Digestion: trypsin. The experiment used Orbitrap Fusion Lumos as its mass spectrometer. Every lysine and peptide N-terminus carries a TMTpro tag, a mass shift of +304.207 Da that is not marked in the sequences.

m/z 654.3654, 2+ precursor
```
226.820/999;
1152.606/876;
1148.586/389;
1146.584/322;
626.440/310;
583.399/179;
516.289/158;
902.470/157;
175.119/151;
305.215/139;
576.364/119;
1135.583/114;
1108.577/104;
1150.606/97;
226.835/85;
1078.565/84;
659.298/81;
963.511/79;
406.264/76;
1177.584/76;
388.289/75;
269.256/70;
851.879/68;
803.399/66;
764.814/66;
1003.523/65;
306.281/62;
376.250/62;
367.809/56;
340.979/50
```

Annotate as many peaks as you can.
* 175.12 = y1 +R
* 516.29 = y5
* 803.40 = y8 +ASE
* 902.47 = y9 +V
* 406.26 = b1 +T
* 576.36 = b3 +VA
* 963.51 = b7
* 305.22 = tag ion

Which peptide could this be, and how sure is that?
TVASEGNVAR
Confidence: high, 99%